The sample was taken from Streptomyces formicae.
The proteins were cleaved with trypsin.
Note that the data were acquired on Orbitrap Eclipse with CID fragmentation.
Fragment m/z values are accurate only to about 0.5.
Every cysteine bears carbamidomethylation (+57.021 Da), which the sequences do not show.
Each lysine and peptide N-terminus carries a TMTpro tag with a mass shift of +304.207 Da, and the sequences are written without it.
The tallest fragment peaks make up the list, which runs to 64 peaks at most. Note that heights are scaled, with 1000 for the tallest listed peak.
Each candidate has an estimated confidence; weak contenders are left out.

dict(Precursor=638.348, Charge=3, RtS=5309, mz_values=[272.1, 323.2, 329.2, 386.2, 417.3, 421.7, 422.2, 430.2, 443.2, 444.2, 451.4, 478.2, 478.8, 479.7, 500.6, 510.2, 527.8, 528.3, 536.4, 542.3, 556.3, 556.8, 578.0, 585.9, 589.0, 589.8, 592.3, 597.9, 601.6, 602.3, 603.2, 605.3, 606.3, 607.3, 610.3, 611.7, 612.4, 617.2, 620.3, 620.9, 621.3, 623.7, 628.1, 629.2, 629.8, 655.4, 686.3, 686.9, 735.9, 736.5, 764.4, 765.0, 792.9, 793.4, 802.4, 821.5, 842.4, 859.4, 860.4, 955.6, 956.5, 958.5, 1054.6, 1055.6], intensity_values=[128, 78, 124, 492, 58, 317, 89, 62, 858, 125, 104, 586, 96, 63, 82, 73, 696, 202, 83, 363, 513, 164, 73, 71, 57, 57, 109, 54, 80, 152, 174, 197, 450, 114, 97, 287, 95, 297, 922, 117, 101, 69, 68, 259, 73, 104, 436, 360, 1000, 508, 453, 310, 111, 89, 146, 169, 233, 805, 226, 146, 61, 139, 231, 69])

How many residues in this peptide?
Number of residues: 16.

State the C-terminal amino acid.
Arginine, R.

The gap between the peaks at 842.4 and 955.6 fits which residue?
The residue matching the gap of 113.2 is leucine or isoleucine (L/I), residue mass 113.1.

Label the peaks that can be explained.
b11++ at 735.9 | y5 at 443.2 | y9 at 859.4 | b8++ at 556.3 | y4 at 386.2 | b12++ at 764.4 | b10++ at 686.3 | y6 at 542.3 | b5 at 842.4 | b7 at 1054.6 | y9 iso1 at 860.4 | b14++ at 821.5 | b6 at 955.6 | y8 at 802.4 | y10 at 958.5 | y2 at 272.1 | y5 iso1 at 444.2 | y3 at 329.2 | b9-H2O++ at 620.9 | b13++ at 792.9 | y7 at 655.4 | y12++ at 610.3 | y11++ at 536.4 | b9++ at 629.8 | b7 iso1 at 1055.6 | y9++ at 430.2 | b6 iso1 at 956.5

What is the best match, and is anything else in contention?
VYGAM[+15.9949]LVGM[+15.9949]LVGGGPR (almost certain)

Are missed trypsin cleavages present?
Zero missed sites.

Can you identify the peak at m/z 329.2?
Ion y3 is the peak at m/z 329.2: the last 3 residues (GPR), charge 1+.

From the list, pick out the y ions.
y2, y3, y4, y5, y6, y7, y8, y9, y10, y11 and y12.